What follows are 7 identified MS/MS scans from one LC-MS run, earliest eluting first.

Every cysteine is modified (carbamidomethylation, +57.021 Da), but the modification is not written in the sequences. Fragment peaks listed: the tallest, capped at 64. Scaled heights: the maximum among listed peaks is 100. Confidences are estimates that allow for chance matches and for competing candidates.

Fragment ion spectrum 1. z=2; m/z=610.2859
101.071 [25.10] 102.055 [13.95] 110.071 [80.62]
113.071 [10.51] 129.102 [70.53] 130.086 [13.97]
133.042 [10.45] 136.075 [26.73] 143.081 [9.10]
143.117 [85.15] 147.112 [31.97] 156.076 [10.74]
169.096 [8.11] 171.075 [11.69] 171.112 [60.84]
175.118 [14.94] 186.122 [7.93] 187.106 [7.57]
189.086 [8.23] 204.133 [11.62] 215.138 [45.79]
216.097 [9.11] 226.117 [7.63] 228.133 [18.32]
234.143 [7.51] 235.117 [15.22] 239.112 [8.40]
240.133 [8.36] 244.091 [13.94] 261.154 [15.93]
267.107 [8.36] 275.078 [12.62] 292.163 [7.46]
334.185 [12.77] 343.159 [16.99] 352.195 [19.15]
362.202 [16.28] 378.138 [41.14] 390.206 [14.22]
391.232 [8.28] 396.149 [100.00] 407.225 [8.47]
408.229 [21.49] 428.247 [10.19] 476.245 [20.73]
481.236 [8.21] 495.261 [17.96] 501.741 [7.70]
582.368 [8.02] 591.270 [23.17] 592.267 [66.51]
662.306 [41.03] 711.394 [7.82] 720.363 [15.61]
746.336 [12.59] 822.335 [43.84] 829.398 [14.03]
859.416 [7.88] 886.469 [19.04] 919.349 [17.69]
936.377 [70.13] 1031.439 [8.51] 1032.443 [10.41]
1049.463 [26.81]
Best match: AVINCADNTGGK
Certainty: confident, 99%
Modified residues: only the fixed ones
Matched intensity: 42%
From protein: Large ribosomal subunit protein uL14 (LOC116295442, A0A6P8HUQ6)
Neutral mass: 1218.557 Da
Residues the ladder does not order: A1-V2
Identified fragments:
101.071 [25.10] [none] 102.055 [13.95] [none] 110.071 [80.62] [none]
113.071 [10.51] [none] 129.102 [70.53] [y1-H2O] 130.086 [13.97] [y1-NH3]
133.042 [10.45] [Imm-C(cam)] 136.075 [26.73] [none] 143.081 [9.10] [none]
143.117 [85.15] [a2] 147.112 [31.97] [y1] 156.076 [10.74] [none]
169.096 [8.11] [none] 171.075 [11.69] [none] 171.112 [60.84] [b2]
175.118 [14.94] [none] 186.122 [7.93] [y2-H2O] 187.106 [7.57] [y2-NH3]
189.086 [8.23] [none] 204.133 [11.62] [y2] 215.138 [45.79] [none]
216.097 [9.11] [internal-TGG] 226.117 [7.63] [none] 228.133 [18.32] [none]
234.143 [7.51] [none] 235.117 [15.22] [none] 239.112 [8.40] [none]
240.133 [8.36] [none] 244.091 [13.94] [none] 261.154 [15.93] [y3]
267.107 [8.36] [none] 275.078 [12.62] [none] 292.163 [7.46] [none]
334.185 [12.77] [none] 343.159 [16.99] [none] 352.195 [19.15] [none]
362.202 [16.28] [y4] 378.138 [41.14] [none] 390.206 [14.22] [none]
391.232 [8.28] [none] 396.149 [100.00] [none] 407.225 [8.47] [none]
408.229 [21.49] [none] 428.247 [10.19] [none] 476.245 [20.73] [y5]
481.236 [8.21] [none] 495.261 [17.96] [none] 501.741 [7.70] [none]
582.368 [8.02] [none] 591.270 [23.17] [y6] 592.267 [66.51] [none]
662.306 [41.03] [y7] 711.394 [7.82] [none] 720.363 [15.61] [none]
746.336 [12.59] [none] 822.335 [43.84] [y8] 829.398 [14.03] [none]
859.416 [7.88] [none] 886.469 [19.04] [none] 919.349 [17.69] [y9-NH3]
936.377 [70.13] [y9] 1031.439 [8.51] [none] 1032.443 [10.41] [y10-NH3]
1049.463 [26.81] [y10]

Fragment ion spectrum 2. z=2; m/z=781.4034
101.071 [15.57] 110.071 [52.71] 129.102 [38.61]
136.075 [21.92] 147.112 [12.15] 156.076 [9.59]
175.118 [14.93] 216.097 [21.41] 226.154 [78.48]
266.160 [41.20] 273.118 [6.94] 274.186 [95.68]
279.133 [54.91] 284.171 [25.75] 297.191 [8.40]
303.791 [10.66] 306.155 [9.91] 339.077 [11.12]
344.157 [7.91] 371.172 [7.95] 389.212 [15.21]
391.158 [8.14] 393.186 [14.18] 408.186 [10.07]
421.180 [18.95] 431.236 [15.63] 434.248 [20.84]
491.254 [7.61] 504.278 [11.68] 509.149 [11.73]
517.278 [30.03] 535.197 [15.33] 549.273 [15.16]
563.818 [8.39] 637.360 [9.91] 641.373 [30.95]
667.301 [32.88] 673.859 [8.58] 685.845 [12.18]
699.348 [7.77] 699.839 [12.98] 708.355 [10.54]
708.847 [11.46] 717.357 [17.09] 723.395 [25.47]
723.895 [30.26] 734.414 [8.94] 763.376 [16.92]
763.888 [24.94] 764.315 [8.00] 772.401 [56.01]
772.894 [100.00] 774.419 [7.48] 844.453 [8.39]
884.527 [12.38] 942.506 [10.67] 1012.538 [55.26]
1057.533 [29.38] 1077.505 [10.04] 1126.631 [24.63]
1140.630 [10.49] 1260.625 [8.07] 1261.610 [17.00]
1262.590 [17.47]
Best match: QSGYGGQTK[+14.0157]PIFHK
Certainty: probable, 90%
Modified residues: methylation on K9
Matched intensity: 40%
From protein: 60S ribosomal protein L44 (LOC116301041, A0A6P8IGP8)
Neutral mass: 1560.792 Da
Residues the ladder does not order: Q1-S2, G5-Q7, T8-K9, P10-I11
Identified fragments:
101.071 [15.57] [a1] 110.071 [52.71] [Imm-H] 129.102 [38.61] [y1-H2O]
136.075 [21.92] [Imm-Y] 147.112 [12.15] [y1] 156.076 [9.59] [none]
175.118 [14.93] [none] 216.097 [21.41] [b2] 226.154 [78.48] [none]
266.160 [41.20] [y2-H2O] 273.118 [6.94] [b3] 274.186 [95.68] [none]
279.133 [54.91] [none] 284.171 [25.75] [y2] 297.191 [8.40] [none]
303.791 [10.66] [none] 306.155 [9.91] [none] 339.077 [11.12] [none]
344.157 [7.91] [internal-GGQT] 371.172 [7.95] [none] 389.212 [15.21] [none]
391.158 [8.14] [none] 393.186 [14.18] [none] 408.186 [10.07] [none]
421.180 [18.95] [none] 431.236 [15.63] [y3] 434.248 [20.84] [none]
491.254 [7.61] [none] 504.278 [11.68] [none] 509.149 [11.73] [none]
517.278 [30.03] [none] 535.197 [15.33] [none] 549.273 [15.16] [none]
563.818 [8.39] [y10++] 637.360 [9.91] [none] 641.373 [30.95] [y5]
667.301 [32.88] [none] 673.859 [8.58] [y12++] 685.845 [12.18] [none]
699.348 [7.77] [b13-H2O++] 699.839 [12.98] [b13-NH3++] 708.355 [10.54] [b13++]
708.847 [11.46] [none] 717.357 [17.09] [none] 723.395 [25.47] [none]
723.895 [30.26] [none] 734.414 [8.94] [none] 763.376 [16.92] [none]
763.888 [24.94] [none] 764.315 [8.00] [none] 772.401 [56.01] [precursor-H2O++]
772.894 [100.00] [precursor-NH3++] 774.419 [7.48] [none] 844.453 [8.39] [none]
884.527 [12.38] [y7] 942.506 [10.67] [none] 1012.538 [55.26] [none]
1057.533 [29.38] [none] 1077.505 [10.04] [none] 1126.631 [24.63] [y10]
1140.630 [10.49] [none] 1260.625 [8.07] [b12-H2O] 1261.610 [17.00] [b12-NH3]
1262.590 [17.47] [none]

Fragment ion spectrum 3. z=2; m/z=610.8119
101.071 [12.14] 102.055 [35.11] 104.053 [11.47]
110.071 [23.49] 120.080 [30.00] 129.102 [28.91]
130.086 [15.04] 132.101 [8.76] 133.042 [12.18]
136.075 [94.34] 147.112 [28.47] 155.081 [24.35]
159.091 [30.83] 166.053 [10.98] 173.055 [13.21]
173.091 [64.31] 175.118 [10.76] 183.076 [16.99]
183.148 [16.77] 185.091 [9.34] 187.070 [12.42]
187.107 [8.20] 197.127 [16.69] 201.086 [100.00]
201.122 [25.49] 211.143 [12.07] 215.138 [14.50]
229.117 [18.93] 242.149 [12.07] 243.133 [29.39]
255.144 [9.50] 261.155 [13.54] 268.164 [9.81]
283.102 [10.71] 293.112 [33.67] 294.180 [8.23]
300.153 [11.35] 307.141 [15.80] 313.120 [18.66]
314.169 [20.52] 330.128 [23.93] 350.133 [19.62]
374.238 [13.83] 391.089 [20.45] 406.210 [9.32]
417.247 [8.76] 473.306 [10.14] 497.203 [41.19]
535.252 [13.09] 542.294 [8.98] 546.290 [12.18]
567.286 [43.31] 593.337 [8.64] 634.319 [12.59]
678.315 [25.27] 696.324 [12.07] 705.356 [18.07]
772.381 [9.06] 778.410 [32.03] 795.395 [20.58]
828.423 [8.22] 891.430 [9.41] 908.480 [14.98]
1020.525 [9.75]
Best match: AEEISSMVLNK
Certainty: confident, 99%
Modified residues: none
Matched intensity: 31%
From protein: Heat shock cognate 71 kDa protein (LOC116288647, A0A6P8HFH9)
Neutral mass: 1219.609 Da
Residues the ladder does not order: A1-E2, S5-M7
Identified fragments:
101.071 [12.14] [none] 102.055 [35.11] [Imm-E] 104.053 [11.47] [Imm-M]
110.071 [23.49] [none] 120.080 [30.00] [none] 129.102 [28.91] [y1-H2O]
130.086 [15.04] [y1-NH3] 132.101 [8.76] [none] 133.042 [12.18] [none]
136.075 [94.34] [none] 147.112 [28.47] [y1] 155.081 [24.35] [none]
159.091 [30.83] [none] 166.053 [10.98] [none] 173.055 [13.21] [none]
173.091 [64.31] [a2] 175.118 [10.76] [none] 183.076 [16.99] [b2-H2O]
183.148 [16.77] [none] 185.091 [9.34] [none] 187.070 [12.42] [none]
187.107 [8.20] [none] 197.127 [16.69] [none] 201.086 [100.00] [b2]
201.122 [25.49] [none] 211.143 [12.07] [none] 215.138 [14.50] [none]
229.117 [18.93] [none] 242.149 [12.07] [none] 243.133 [29.39] [none]
255.144 [9.50] [none] 261.155 [13.54] [y2] 268.164 [9.81] [none]
283.102 [10.71] [none] 293.112 [33.67] [none] 294.180 [8.23] [none]
300.153 [11.35] [none] 307.141 [15.80] [none] 313.120 [18.66] [none]
314.169 [20.52] [none] 330.128 [23.93] [b3] 350.133 [19.62] [none]
374.238 [13.83] [y3] 391.089 [20.45] [none] 406.210 [9.32] [none]
417.247 [8.76] [none] 473.306 [10.14] [y4] 497.203 [41.19] [none]
535.252 [13.09] [none] 542.294 [8.98] [none] 546.290 [12.18] [none]
567.286 [43.31] [none] 593.337 [8.64] [none] 634.319 [12.59] [none]
678.315 [25.27] [none] 696.324 [12.07] [none] 705.356 [18.07] [none]
772.381 [9.06] [none] 778.410 [32.03] [y7] 795.395 [20.58] [none]
828.423 [8.22] [none] 891.430 [9.41] [none] 908.480 [14.98] [none]
1020.525 [9.75] [y9]

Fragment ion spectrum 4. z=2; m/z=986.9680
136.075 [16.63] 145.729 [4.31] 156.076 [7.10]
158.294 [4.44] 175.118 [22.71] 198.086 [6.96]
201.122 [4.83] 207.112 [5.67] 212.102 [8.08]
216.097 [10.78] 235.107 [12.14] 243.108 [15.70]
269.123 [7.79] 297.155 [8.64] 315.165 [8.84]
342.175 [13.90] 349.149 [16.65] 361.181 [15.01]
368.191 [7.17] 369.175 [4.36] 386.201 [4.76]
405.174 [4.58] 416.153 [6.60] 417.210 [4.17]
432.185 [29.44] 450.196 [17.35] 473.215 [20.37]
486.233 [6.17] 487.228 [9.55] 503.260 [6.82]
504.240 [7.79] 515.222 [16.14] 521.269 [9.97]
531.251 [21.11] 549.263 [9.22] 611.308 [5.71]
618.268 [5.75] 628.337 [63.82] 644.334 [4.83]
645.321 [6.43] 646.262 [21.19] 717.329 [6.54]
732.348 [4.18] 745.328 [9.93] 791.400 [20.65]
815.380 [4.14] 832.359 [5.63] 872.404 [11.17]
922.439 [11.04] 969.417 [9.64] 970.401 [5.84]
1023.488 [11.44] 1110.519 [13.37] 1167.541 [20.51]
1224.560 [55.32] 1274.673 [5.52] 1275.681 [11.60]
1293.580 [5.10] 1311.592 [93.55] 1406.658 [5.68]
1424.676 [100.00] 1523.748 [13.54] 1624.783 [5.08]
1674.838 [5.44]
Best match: YANTVLSGGSTMYPGIADR
Certainty: confident, 99%
Modified residues: none
Matched intensity: 72%
Neutral mass: 1971.921 Da
Residues the ladder does not order: Y1-A2, P14-I16, A17-D18
Identified fragments:
136.075 [16.63] [Imm-Y] 145.729 [4.31] [none] 156.076 [7.10] [none]
158.294 [4.44] [none] 175.118 [22.71] [y1] 198.086 [6.96] [internal-NT-H2O]
201.122 [4.83] [internal-TV] 207.112 [5.67] [a2] 212.102 [8.08] [none]
216.097 [10.78] [internal-NT] 235.107 [12.14] [b2] 243.108 [15.70] [none]
269.123 [7.79] [none] 297.155 [8.64] [internal-NTV-H2O] 315.165 [8.84] [internal-NTV]
342.175 [13.90] [none] 349.149 [16.65] [b3] 361.181 [15.01] [y3]
368.191 [7.17] [none] 369.175 [4.36] [none] 386.201 [4.76] [internal-ANTV]
405.174 [4.58] [none] 416.153 [6.60] [none] 417.210 [4.17] [none]
432.185 [29.44] [b4-H2O] 450.196 [17.35] [b4] 473.215 [20.37] [none]
486.233 [6.17] [none] 487.228 [9.55] [none] 503.260 [6.82] [none]
504.240 [7.79] [none] 515.222 [16.14] [none] 521.269 [9.97] [a5]
531.251 [21.11] [b5-H2O] 549.263 [9.22] [b5] 611.308 [5.71] [y6-NH3]
618.268 [5.75] [none] 628.337 [63.82] [y6] 644.334 [4.83] [b6-H2O]
645.321 [6.43] [b6-NH3] 646.262 [21.19] [none] 717.329 [6.54] [none]
732.348 [4.18] [b7-NH3] 745.328 [9.93] [none] 791.400 [20.65] [y7]
815.380 [4.14] [none] 832.359 [5.63] [none] 872.404 [11.17] [none]
922.439 [11.04] [y8] 969.417 [9.64] [none] 970.401 [5.84] [none]
1023.488 [11.44] [y9] 1110.519 [13.37] [y10] 1167.541 [20.51] [y11]
1224.560 [55.32] [y12] 1274.673 [5.52] [none] 1275.681 [11.60] [none]
1293.580 [5.10] [y13-H2O] 1311.592 [93.55] [y13] 1406.658 [5.68] [y14-H2O]
1424.676 [100.00] [y14] 1523.748 [13.54] [y15] 1624.783 [5.08] [y16]
1674.838 [5.44] [none]

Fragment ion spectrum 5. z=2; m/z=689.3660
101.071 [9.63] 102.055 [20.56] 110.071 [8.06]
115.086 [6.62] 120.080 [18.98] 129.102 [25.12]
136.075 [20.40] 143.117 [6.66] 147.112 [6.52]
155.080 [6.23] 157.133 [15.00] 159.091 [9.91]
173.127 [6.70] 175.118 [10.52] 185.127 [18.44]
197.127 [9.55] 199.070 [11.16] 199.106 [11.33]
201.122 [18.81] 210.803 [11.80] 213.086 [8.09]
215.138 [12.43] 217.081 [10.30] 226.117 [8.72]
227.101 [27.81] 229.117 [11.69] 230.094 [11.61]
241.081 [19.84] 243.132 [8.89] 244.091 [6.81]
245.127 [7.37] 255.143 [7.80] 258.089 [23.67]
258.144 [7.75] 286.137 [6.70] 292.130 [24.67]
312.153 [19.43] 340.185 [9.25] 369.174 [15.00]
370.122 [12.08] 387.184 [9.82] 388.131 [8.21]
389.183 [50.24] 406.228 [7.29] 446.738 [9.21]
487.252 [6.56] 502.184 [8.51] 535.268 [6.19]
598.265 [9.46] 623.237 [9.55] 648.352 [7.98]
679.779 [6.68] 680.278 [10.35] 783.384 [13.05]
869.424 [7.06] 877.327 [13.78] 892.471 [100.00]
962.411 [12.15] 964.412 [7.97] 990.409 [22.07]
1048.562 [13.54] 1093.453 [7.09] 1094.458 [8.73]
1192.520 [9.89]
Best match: ESLGVPFLETSAK
Certainty: confident, 99%
Modified residues: none
Matched intensity: 36%
From protein: Ras-related protein Rab-1A (LOC116302738, A0A6P8ILU8)
Neutral mass: 1376.717 Da
Residues the ladder does not order: E1-S2, P6-F7, T10-A12
Identified fragments:
101.071 [9.63] [none] 102.055 [20.56] [a1] 110.071 [8.06] [none]
115.086 [6.62] [none] 120.080 [18.98] [Imm-F] 129.102 [25.12] [y1-H2O]
136.075 [20.40] [none] 143.117 [6.66] [none] 147.112 [6.52] [y1]
155.080 [6.23] [none] 157.133 [15.00] [none] 159.091 [9.91] [none]
173.127 [6.70] [none] 175.118 [10.52] [none] 185.127 [18.44] [none]
197.127 [9.55] [none] 199.070 [11.16] [b2-H2O] 199.106 [11.33] [none]
201.122 [18.81] [y2-NH3] 210.803 [11.80] [none] 213.086 [8.09] [none]
215.138 [12.43] [none] 217.081 [10.30] [b2] 226.117 [8.72] [none]
227.101 [27.81] [none] 229.117 [11.69] [none] 230.094 [11.61] [none]
241.081 [19.84] [none] 243.132 [8.89] [none] 244.091 [6.81] [none]
245.127 [7.37] [none] 255.143 [7.80] [none] 258.089 [23.67] [none]
258.144 [7.75] [internal-SLG] 286.137 [6.70] [none] 292.130 [24.67] [none]
312.153 [19.43] [b3-H2O] 340.185 [9.25] [none] 369.174 [15.00] [b4-H2O]
370.122 [12.08] [none] 387.184 [9.82] [b4] 388.131 [8.21] [none]
389.183 [50.24] [none] 406.228 [7.29] [y4] 446.738 [9.21] [y8++]
487.252 [6.56] [internal-PFLE] 502.184 [8.51] [none] 535.268 [6.19] [y5]
598.265 [9.46] [none] 623.237 [9.55] [none] 648.352 [7.98] [y6]
679.779 [6.68] [none] 680.278 [10.35] [none] 783.384 [13.05] [none]
869.424 [7.06] [none] 877.327 [13.78] [none] 892.471 [100.00] [y8]
962.411 [12.15] [none] 964.412 [7.97] [none] 990.409 [22.07] [none]
1048.562 [13.54] [y10] 1093.453 [7.09] [none] 1094.458 [8.73] [none]
1192.520 [9.89] [none]

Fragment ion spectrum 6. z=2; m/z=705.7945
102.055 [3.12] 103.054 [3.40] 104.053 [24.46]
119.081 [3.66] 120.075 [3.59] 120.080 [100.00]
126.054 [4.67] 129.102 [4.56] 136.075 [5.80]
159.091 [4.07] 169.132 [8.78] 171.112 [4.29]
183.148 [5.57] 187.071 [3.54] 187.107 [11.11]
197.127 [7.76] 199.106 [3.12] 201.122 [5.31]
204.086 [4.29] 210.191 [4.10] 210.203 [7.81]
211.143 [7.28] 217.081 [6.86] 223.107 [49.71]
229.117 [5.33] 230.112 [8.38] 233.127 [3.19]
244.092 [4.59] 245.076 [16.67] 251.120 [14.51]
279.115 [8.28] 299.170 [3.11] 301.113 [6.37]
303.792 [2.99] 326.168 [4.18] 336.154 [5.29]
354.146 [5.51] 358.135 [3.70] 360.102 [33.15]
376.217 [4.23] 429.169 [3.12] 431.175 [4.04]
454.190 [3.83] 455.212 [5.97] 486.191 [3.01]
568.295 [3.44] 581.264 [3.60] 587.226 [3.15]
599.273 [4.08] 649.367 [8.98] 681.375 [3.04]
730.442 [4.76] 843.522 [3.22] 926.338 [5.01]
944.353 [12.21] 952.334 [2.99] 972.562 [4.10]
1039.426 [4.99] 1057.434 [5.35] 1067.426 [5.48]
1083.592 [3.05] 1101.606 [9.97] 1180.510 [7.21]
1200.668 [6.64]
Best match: DEDVGAGDQGLMFG
Certainty: probable, 85%
Modified residues: none
Matched intensity: 59%
Neutral mass: 1409.574 Da
Residues the ladder does not order: D1-E2, V4-A6, G7-G10, F13-G14
Identified fragments:
102.055 [3.12] [Imm-E] 103.054 [3.40] [none] 104.053 [24.46] [Imm-M]
119.081 [3.66] [none] 120.075 [3.59] [none] 120.080 [100.00] [Imm-F]
126.054 [4.67] [none] 129.102 [4.56] [none] 136.075 [5.80] [none]
159.091 [4.07] [none] 169.132 [8.78] [none] 171.112 [4.29] [internal-GL]
183.148 [5.57] [none] 187.071 [3.54] [none] 187.107 [11.11] [none]
197.127 [7.76] [none] 199.106 [3.12] [none] 201.122 [5.31] [none]
204.086 [4.29] [none] 210.191 [4.10] [none] 210.203 [7.81] [none]
211.143 [7.28] [none] 217.081 [6.86] [a2] 223.107 [49.71] [y2]
229.117 [5.33] [none] 230.112 [8.38] [none] 233.127 [3.19] [none]
244.092 [4.59] [internal-DQ] 245.076 [16.67] [b2] 251.120 [14.51] [internal-MF-CO]
279.115 [8.28] [internal-MF] 299.170 [3.11] [internal-QGL] 301.113 [6.37] [internal-GDQ]
303.792 [2.99] [none] 326.168 [4.18] [none] 336.154 [5.29] [none]
354.146 [5.51] [y3] 358.135 [3.70] [internal-GDQG] 360.102 [33.15] [b3]
376.217 [4.23] [none] 429.169 [3.12] [none] 431.175 [4.04] [none]
454.190 [3.83] [none] 455.212 [5.97] [none] 486.191 [3.01] [none]
568.295 [3.44] [none] 581.264 [3.60] [none] 587.226 [3.15] [b6]
599.273 [4.08] [none] 649.367 [8.98] [none] 681.375 [3.04] [none]
730.442 [4.76] [none] 843.522 [3.22] [none] 926.338 [5.01] [b10-H2O]
944.353 [12.21] [b10] 952.334 [2.99] [none] 972.562 [4.10] [none]
1039.426 [4.99] [b11-H2O] 1057.434 [5.35] [b11] 1067.426 [5.48] [none]
1083.592 [3.05] [none] 1101.606 [9.97] [none] 1180.510 [7.21] [none]
1200.668 [6.64] [none]

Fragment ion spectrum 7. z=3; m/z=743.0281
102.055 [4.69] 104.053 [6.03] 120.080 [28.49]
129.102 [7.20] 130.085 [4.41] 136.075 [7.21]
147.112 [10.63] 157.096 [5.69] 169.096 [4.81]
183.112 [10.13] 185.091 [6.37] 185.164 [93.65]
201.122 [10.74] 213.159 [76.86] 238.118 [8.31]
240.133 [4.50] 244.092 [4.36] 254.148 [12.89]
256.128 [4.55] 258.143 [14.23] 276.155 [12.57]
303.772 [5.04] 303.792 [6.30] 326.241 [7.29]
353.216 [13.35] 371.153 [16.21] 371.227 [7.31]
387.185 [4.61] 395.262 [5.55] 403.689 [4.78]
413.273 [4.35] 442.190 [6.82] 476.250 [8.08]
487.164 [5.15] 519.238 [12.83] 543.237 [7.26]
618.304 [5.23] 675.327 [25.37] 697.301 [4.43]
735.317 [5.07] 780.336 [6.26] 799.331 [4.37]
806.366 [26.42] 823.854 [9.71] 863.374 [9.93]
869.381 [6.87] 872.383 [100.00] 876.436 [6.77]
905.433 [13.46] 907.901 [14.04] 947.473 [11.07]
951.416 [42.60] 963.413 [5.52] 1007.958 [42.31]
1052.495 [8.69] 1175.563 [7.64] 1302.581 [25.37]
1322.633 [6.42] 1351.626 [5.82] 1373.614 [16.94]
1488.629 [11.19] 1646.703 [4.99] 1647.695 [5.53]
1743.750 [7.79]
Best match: VIISAPSADAPMFVMGVNEEK and a sodium ion in place of a proton (+21.982 Da), position not fixed by the fragments
Certainty: probable, 90%
From protein: Glyceraldehyde-3-phosphate dehydrogenase (LOC116300146, A0A6P8I9T7)
Neutral mass: 2226.062 Da
Identified fragments:
102.055 [4.69] [Imm-E] 104.053 [6.03] [Imm-M] 120.080 [28.49] [Imm-F]
129.102 [7.20] [y1-H2O] 130.085 [4.41] [y1-NH3] 136.075 [7.21] [none]
147.112 [10.63] [y1] 157.096 [5.69] [internal-GV] 169.096 [4.81] [internal-AP]
183.112 [10.13] [internal-IS-H2O] 185.091 [6.37] [internal-PS] 185.164 [93.65] [a2]
201.122 [10.74] [internal-IS] 213.159 [76.86] [b2] 238.118 [8.31] [internal-SAP-H2O]
240.133 [4.50] [none] 244.092 [4.36] [internal-NE] 254.148 [12.89] [none]
256.128 [4.55] [internal-SAP] 258.143 [14.23] [y2-H2O] 276.155 [12.57] [y2]
303.772 [5.04] [none] 303.792 [6.30] [none] 326.241 [7.29] [b3]
353.216 [13.35] [none] 371.153 [16.21] [none] 371.227 [7.31] [none]
387.185 [4.61] [y3-H2O] 395.262 [5.55] [b4-H2O] 403.689 [4.78] [y7++]
413.273 [4.35] [b4] 442.190 [6.82] [none] 476.250 [8.08] [none]
487.164 [5.15] [none] 519.238 [12.83] [y4] 543.237 [7.26] [none]
618.304 [5.23] [y5] 675.327 [25.37] [y6] 697.301 [4.43] [none]
735.317 [5.07] [none] 780.336 [6.26] [y14++] 799.331 [4.37] [none]
806.366 [26.42] [y7] 823.854 [9.71] [y15++] 863.374 [9.93] [y16-H2O++]
869.381 [6.87] [none] 872.383 [100.00] [y16++] 876.436 [6.77] [b9]
905.433 [13.46] [y8] 907.901 [14.04] [y17++] 947.473 [11.07] [b10]
951.416 [42.60] [y18++] 963.413 [5.52] [none] 1007.958 [42.31] [y19++]
1052.495 [8.69] [y9] 1175.563 [7.64] [b12] 1302.581 [25.37] [none]
1322.633 [6.42] [b13] 1351.626 [5.82] [y12] 1373.614 [16.94] [none]
1488.629 [11.19] [y13] 1646.703 [4.99] [y15] 1647.695 [5.53] [y15 M+1]
1743.750 [7.79] [y16]

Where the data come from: organism=Actinia fragacea. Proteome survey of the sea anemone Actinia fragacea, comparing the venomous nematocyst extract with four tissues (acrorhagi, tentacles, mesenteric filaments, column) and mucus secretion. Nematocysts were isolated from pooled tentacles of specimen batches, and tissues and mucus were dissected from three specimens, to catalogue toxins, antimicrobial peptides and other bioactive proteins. Sample details: extract: SDT buffer protein extract, trypsin digest. Digestion of the proteins employed trypsin. Precursors were fragmented using HCD; instrument: Q Exactive HF.